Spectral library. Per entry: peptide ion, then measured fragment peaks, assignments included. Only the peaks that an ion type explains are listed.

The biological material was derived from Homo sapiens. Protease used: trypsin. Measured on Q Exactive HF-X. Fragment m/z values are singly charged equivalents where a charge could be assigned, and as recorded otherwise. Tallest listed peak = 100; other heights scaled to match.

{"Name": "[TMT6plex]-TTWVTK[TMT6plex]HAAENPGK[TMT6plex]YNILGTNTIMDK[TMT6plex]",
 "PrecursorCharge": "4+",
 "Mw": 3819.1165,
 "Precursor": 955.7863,
 "masses": [3820.126,3444.861,3085.712,3067.699,2984.661,2870.619,2769.571,2712.551,2684.557,2645.415,2599.467,2571.471,2508.357,2486.380,2468.365,2458.386,2437.318,2372.336,2344.344,2237.240,2209.276,2123.198,1697.941,1583.899,1555.902,1454.855,1383.818,1355.823,1312.780,1284.786,1175.721,1147.726,1108.590,1051.569,950.519,836.477,818.463,735.429,717.414,622.344,618.346,491.303,432.266,376.276,331.218,303.223,230.171],
 "heights": [100.00,6.11,5.20,6.85,10.53,3.52,7.95,19.92,3.57,3.50,23.28,14.88,5.62,50.34,3.65,4.81,6.96,8.11,3.77,5.94,10.14,14.55,25.88,15.60,3.23,12.48,22.33,3.41,26.81,11.21,18.24,4.84,22.88,5.04,4.72,8.61,4.13,7.50,7.42,25.34,6.66,14.05,6.62,54.64,9.20,3.51,60.16],
 "assignment": ["parent","b25","b22","b22-H2O","b21","b20","b19","b18","a18","y20","b17","a17","y19","b16","b16-H2O","a16","y18","b15","a15","y16","b14","y15","b11","b10","a10","b9","b8","a8","b7","a7","b6","a6","y8","y7","y6","y5","b5","y4","b4","y3","b3","y2","b2","y1","b1","a1","tag ion"]}
ID confidence: 99%

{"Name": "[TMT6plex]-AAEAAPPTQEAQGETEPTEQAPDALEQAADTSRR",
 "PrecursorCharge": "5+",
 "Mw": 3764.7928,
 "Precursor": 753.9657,
 "masses": [2372.104,2186.039,1955.949,1937.933,1858.895,1757.847,1739.836,1628.805,1611.780,1500.745,1429.708,1412.682,1332.655,1217.627,1195.622,904.463,740.416,643.364,624.301,615.368,572.326,553.263,544.331,527.247,519.301,501.289,456.210,424.220,372.246,301.208,296.162,284.125,258.109,240.099,231.098,230.171,213.088,200.104,199.108,187.072,181.098,175.120,171.113,102.055,101.071],
 "heights": [3.57,5.45,60.84,10.22,14.90,13.13,5.38,13.00,12.70,19.08,52.34,6.13,4.24,29.64,3.19,3.85,4.03,100.00,6.37,9.97,50.73,9.97,4.50,4.95,13.39,20.79,7.22,7.10,3.63,5.71,3.96,6.29,5.92,4.59,5.39,16.16,8.57,4.40,6.29,6.40,6.17,11.99,8.34,12.62,5.95],
 "assignment": ["y22","y20","y18","y18-H2O","y17","y16","y16-H2O","y15","y15-NH3","y14","y13","y13-NH3","y12","y11","b10","y8","b6","b5","int PPTQEA","a5","b4","int PPTQE","a4","int PTQEA","y4","b3","int PTQE","int PPTQ","b2","b1","int PPT","int APD","int QE","int QE-H2O","int ET","tag ion","int PD","int AQ","int PT","int GE","int PT-H2O","y1","int PT-CO","imm. E","imm. Q"]}
ID confidence: 99%

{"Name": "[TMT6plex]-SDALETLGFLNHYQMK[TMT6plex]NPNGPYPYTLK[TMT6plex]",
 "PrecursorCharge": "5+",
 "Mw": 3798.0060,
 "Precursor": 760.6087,
 "masses": [2689.387,2672.368,2632.365,2421.269,2404.243,2307.226,1690.873,1527.803,1390.743,1163.618,1016.549,850.526,832.515,828.432,753.473,745.394,735.462,616.352,590.409,503.267,489.361,432.230,376.276,362.172,261.124,243.134,233.129,230.171,215.139,187.144,136.076,120.081,110.071,102.055],
 "heights": [13.50,5.16,8.58,18.60,5.75,6.12,12.65,8.72,4.82,6.23,16.38,26.42,13.61,12.95,10.93,20.72,7.01,18.90,42.90,15.45,30.98,13.83,100.00,5.93,11.61,6.41,30.44,38.33,7.06,7.92,14.09,17.80,17.24,10.05],
 "assignment": ["b20","b20-NH3","b19","b17","b17-NH3","b16","b13","b12","b11","b9","b8","y5","y5-H2O","b6-H2O","y4","b5","y4-H2O","b4","y3","b3","y2","b2","y1","int PYT","int PY","int LE","int PY-CO","tag ion","int TL","int TL-CO","imm. Y","imm. F","imm. H","imm. E"]}
ID confidence: 99%

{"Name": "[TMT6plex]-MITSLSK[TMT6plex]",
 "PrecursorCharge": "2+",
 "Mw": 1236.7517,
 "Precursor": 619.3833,
 "masses": [1237.763,877.560,862.494,775.461,764.474,757.452,747.467,663.427,662.377,644.365,634.382,576.394,575.344,474.297,463.309,446.301,376.277,361.212,333.217,230.171],
 "heights": [49.98,7.19,2.56,4.14,11.30,1.95,2.41,6.68,6.62,2.75,1.42,3.90,6.23,9.89,11.49,4.41,14.79,24.67,10.76,100.00],
 "assignment": ["parent","y6","b6","b5","y5","b5-H2O","a5","y4","b4","b4-H2O","a4","y3","b3","b2","y2","a2","y1","b1","a1","tag ion"]}
ID confidence: 99%

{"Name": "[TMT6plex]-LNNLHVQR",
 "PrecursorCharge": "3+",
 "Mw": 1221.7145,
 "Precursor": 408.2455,
 "masses": [684.426,656.427,652.392,571.342,554.315,539.306,522.280,457.298,429.303,411.245,402.247,385.219,343.255,315.260,303.178,286.152,237.135,230.171,228.135,209.140,175.119,158.093,157.109,112.087,110.072],
 "heights": [13.50,16.32,3.35,61.04,4.74,61.23,6.05,52.54,5.04,2.46,53.12,2.82,24.68,8.34,20.65,10.41,12.55,39.38,6.41,12.54,62.60,10.78,2.36,7.57,100.00],
 "assignment": ["b4","a4","y5","b3","b3-NH3","y4","y4-NH3","b2","a2","b5^2+","y3","y3-NH3","b1","a1","y2","y2-NH3","int HV","tag ion","int NL","int HV-CO","y1","y1-NH3","y1-H2O","imm. R-NH3","imm. H"]}
ID confidence: 99%

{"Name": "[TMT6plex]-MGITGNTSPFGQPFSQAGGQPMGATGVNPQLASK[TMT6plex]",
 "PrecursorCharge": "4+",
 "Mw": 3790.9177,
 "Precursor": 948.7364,
 "masses": [1599.877,1420.712,1392.717,1292.654,1235.631,1142.676,991.510,986.587,973.500,963.515,904.479,886.468,872.543,803.430,775.489,689.387,647.431,632.366,534.346,531.317,531.257,463.309,460.220,430.210,418.233,376.277,361.211,357.160,340.162,339.203,332.161,314.151,302.150,286.123,245.129,230.171,226.119,217.134,185.093,167.082,157.098,120.081,101.071],
 "heights": [9.47,41.43,8.27,10.24,12.95,8.58,62.35,25.27,22.89,11.85,30.37,13.72,100.00,23.99,10.04,9.16,50.24,18.10,76.61,20.90,10.45,60.55,12.78,28.34,9.83,52.00,8.18,14.38,8.59,9.32,44.56,46.44,12.45,16.96,31.84,59.28,35.01,42.99,28.08,22.80,12.41,39.01,11.87],
 "assignment": ["y14","b12","y26-NH3^2+","b11","b10","y9","b8","y7","b8-H2O","a8","b7","b7-H2O","y6","b6","y5","b5","y4","b4","y3","b3","int PFSQA","y2","int QPFS","int PFGQ","b2","y1","b1","int QPM","int NPQ","int PQL","int SPF","int SPF-H2O","int PFG","int PMG","int PF","tag ion","int QP","int PF-CO","int SP","int SP-H2O","int GV","imm. F","imm. Q"]}
ID confidence: 99%